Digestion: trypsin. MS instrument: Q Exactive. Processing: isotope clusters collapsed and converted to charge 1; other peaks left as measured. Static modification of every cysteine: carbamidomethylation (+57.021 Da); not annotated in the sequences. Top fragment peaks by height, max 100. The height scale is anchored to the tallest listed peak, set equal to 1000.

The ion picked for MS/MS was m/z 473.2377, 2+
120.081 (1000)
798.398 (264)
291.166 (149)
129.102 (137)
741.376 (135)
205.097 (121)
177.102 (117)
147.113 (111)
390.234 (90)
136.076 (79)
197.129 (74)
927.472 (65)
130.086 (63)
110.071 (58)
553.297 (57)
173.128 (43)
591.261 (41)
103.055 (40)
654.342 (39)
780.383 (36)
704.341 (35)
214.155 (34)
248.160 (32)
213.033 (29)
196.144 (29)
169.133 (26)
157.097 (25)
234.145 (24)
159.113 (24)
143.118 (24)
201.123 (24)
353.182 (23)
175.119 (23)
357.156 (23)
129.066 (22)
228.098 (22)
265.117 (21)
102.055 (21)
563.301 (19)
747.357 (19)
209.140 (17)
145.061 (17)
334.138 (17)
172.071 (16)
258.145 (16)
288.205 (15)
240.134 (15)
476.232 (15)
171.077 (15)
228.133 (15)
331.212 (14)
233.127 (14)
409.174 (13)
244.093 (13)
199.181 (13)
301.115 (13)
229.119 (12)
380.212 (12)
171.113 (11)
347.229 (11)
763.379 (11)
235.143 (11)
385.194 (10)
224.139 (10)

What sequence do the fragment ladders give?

The precursor has m/z 473.2377 and charge 2+, which gives a neutral mass of 944.461 Da.

Start at 19.018 (water plus a proton) and follow the y series from the C-terminus:
y1 147.113: +128.095 = K
y2 234.145: +87.032 = S
y3 291.166: +57.021 = G
y4 390.234: +99.068 = V
y5 553.297: +163.063 = Y
y6 654.342: +101.045 = T
y7 741.376: +87.034 = S
y8 798.398: +57.022 = G
Subtracting the last y ion from MH+: 147.07 = F

FGSTYVGSK matches; calculated mass 944.460 Da.

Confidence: 99%
Assignments: 120.08 immonium F, 798.40 y8, 291.17 y3, 129.10 y1-18, 741.38 y7, 205.10 b2, 177.10 a2, 147.11 y1, 390.23 y4, 136.08 immonium Y, 130.09 y1-17, 553.30 y5, 654.34 y6, 780.38 y8-18, 157.10 internal VG, 234.15 y2, 265.12 internal TY, 145.06 internal GS, 409.17 internal GSTY